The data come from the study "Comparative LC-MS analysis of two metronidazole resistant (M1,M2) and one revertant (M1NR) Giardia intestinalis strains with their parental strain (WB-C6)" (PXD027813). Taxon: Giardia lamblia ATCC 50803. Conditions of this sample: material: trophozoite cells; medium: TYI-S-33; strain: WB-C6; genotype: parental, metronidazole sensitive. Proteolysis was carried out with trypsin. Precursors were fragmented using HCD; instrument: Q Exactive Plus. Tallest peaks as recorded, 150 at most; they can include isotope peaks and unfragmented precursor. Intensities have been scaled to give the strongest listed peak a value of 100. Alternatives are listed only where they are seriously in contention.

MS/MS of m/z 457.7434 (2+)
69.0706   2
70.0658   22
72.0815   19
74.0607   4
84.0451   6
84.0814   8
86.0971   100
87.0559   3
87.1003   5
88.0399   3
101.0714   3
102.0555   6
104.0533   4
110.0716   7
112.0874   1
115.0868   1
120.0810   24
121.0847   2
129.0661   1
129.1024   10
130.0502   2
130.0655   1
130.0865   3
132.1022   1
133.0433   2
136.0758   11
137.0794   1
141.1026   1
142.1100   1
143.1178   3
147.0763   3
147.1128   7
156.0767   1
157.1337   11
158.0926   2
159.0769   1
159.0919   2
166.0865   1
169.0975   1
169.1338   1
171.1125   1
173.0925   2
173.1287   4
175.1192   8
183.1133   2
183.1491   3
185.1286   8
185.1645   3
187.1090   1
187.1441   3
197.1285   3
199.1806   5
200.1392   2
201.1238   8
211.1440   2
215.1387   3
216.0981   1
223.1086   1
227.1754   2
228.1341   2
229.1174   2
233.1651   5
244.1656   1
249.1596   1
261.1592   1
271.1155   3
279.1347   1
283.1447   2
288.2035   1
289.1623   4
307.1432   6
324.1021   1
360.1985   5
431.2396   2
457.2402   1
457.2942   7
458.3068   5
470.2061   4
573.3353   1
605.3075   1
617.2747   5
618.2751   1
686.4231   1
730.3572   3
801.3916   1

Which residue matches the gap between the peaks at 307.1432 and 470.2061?
The gap is 163.0629, which matches tyrosine (Y), residue mass 163.0633.

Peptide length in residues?
7 residues.

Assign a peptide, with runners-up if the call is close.
LAIFYC(cam)K, confident

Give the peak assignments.
immonium K-NH3 at 84.08 | immonium L/I at 86.10 | immonium L/I M+1 at 87.10 | immonium F at 120.08 | immonium F M+1 at 121.08 | y1-H2O at 129.10 | y1-NH3 at 130.09 | immonium C(cam) at 133.04 | immonium Y at 136.08 | immonium Y M+1 at 137.08 | y1 at 147.11 | a2 at 157.13 | b2 at 185.13 | internal IF-CO at 233.17 | internal IF at 261.16 | y2 at 307.14 | internal YC(cam) at 324.10 | y3 at 470.21 | y4 at 617.27 | y4 M+1 at 618.28 | y5 at 730.36 | y6 at 801.39